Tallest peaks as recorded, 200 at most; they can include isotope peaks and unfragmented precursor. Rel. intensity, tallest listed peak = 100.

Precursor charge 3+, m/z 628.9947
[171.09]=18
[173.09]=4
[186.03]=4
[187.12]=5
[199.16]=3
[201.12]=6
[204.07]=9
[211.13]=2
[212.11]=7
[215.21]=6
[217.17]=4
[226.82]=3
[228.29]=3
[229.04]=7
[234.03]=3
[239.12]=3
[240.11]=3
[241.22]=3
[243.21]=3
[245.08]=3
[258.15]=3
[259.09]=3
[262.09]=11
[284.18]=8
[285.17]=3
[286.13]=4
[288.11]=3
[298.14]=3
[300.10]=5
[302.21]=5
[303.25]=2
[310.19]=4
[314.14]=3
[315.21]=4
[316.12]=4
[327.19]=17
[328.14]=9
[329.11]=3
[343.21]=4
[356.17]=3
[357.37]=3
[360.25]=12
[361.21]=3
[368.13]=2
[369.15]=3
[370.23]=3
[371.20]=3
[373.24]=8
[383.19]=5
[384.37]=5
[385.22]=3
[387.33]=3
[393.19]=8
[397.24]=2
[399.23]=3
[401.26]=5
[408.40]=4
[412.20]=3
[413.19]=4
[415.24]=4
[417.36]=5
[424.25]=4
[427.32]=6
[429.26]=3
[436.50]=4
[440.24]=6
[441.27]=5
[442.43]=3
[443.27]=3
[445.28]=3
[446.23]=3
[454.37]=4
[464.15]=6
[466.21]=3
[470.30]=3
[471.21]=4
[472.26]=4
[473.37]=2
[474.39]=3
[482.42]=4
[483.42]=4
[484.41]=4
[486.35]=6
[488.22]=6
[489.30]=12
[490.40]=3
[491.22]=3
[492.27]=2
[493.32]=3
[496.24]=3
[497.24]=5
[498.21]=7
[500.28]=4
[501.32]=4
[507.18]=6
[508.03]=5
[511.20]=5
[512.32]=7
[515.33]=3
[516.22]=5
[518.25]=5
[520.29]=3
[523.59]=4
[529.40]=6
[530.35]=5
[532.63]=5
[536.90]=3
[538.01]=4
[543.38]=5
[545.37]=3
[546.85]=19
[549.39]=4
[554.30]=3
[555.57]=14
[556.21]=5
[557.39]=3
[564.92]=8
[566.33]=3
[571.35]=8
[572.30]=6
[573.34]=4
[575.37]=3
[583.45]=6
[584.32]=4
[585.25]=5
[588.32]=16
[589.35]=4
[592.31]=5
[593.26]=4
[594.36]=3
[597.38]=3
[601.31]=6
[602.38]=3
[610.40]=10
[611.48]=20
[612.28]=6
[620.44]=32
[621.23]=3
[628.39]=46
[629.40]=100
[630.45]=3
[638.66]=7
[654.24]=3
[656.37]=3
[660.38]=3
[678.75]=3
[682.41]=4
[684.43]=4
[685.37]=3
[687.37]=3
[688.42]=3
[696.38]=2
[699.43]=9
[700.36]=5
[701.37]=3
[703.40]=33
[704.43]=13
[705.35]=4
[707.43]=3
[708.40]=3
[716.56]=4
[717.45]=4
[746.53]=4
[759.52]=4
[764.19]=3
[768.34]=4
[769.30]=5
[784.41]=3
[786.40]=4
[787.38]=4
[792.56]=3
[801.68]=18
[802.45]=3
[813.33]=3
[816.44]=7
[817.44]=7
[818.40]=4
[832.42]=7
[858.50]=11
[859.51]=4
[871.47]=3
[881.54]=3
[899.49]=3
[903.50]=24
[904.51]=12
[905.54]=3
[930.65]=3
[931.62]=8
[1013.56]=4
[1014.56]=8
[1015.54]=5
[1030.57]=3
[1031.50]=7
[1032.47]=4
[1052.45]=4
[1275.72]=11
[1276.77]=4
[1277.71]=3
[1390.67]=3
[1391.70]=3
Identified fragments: y2 = 204.07; y4 = 360.25; y5 = 489.30; y6 = 588.32; y7 = 703.40; y8 = 816.44; y9 = 903.50; y10 = 1031.50; y12 = 1275.72; y13 = 1390.67; y15++ = 801.68; b2 = 171.09; b3 = 284.18; b6 = 610.40; b7 = 707.43; y6-NH3 = 571.35; y4 iso1 = 361.21; y5 iso1 = 490.40; y6 iso1 = 589.35; y7 iso1 = 704.43; y9 iso1 = 904.51; y10 iso1 = 1032.47; y12 iso1 = 1276.77; y13 iso1 = 1391.70
Call: GILPNDPFQSIDVEGVGK - confident, 99%
Bonds covered: 13 of 17 | Observed mass: 1883.962 Da

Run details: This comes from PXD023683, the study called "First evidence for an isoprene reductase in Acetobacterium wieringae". Sample conditions: organism: enrichment culture (Acetobacterium wieringae and Comamonas sp.); material: cells; medium: H2/bicarbonate minimal medium; treatment: no isoprene; time: 10 days. Protein digestion was performed with trypsin. Spectra from Orbitrap Fusion Lumos, fragmentation method HCD. MS2 resolution: low (0.5 m/z tolerance).